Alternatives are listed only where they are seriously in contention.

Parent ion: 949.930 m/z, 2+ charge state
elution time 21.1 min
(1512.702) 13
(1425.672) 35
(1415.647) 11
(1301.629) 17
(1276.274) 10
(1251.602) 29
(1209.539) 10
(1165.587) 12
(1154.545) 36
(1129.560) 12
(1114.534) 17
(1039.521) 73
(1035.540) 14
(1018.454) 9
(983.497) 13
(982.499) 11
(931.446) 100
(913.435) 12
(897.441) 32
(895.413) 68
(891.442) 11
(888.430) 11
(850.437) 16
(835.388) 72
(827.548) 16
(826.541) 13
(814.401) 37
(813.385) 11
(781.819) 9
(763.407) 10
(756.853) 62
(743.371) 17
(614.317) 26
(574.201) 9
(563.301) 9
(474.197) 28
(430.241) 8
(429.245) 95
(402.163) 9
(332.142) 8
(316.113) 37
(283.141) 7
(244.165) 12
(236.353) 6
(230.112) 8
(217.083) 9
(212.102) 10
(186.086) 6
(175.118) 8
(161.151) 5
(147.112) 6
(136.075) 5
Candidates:
#1 AEDAPNFDGPAAEGQPGQK - 99%
Modifications: none
Elemental formula: C80H119N23O31
Calculated monoisotopic mass: 1897.8442 Da
Matched intensity: 43%
Bond coverage: 12 of 18
Protein match: Eukaryotic translation initiation factor 4 gamma 2 (EIF4G2, P78344)
Residues: 140-158
Residues whose order the peaks leave open: A1-D3, P10-A11, G14-Q15, P16-Q18
Ions assigned: [(147.11, "y1"), (283.14, "int APN"), (316.11, "b3"), (429.25, "y4"), (474.20, "int PNFD"), (614.32, "y6"), (743.37, "y7"), (756.85, "y15²⁺"), (814.40, "y8"), (982.50, "y10"), (983.50, "y10 M+1"), (1039.52, "y11"), (1154.55, "y12"), (1301.63, "y13"), (1415.65, "y14"), (1512.70, "y15")]

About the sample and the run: The sample derives from Homo sapiens. Recorded for this sample: run type: fraction series; strain: Hep3B; material: cells; health: hepatocellular carcinoma; method: Q Exactive, data-dependent LC-MS/MS; fraction: fraction 16. Fragmentation used: HCD.